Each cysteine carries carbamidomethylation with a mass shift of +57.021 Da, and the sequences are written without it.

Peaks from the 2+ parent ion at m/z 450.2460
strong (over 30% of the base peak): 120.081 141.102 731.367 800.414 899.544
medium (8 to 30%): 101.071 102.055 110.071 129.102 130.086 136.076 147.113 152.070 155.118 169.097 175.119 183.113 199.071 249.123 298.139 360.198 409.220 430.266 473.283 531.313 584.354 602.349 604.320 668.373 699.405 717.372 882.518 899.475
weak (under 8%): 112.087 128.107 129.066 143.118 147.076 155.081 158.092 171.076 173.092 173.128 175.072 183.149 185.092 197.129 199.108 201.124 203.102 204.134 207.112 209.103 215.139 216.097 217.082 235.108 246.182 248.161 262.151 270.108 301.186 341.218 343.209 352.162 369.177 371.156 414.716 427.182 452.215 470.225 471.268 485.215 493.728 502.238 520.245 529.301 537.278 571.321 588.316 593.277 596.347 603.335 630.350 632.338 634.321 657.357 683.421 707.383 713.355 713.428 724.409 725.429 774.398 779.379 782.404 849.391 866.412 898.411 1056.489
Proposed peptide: (+26)-VGDATPSVK
Certainty: very low
Other candidates: n/a
Measured neutral mass: 898.477 Da
Annotation:
129.10  y1-H2O
130.09  y1-NH3
147.11  y1
155.12  a2
183.11  b2
246.18  y2
298.14  b3
369.18  b4
430.27  y4
452.22  b5-H2O
470.23  b5
531.31  y5
602.35  y6
717.37  y7
774.40  y8

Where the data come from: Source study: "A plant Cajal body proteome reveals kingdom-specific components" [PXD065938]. organism=Nicotiana benthamiana. Sample conditions: material: leaf nuclear fractions and isolated Cajal bodies; extract: fluorescence-activated sorted nuclei and particles, crosslink reversed; method: label-free, Orbitrap Exploris 480, top20 HCD; pooled peak list. Cleaved with trypsin. Fragment m/z values are singly charged equivalents where a charge could be assigned, and as recorded otherwise.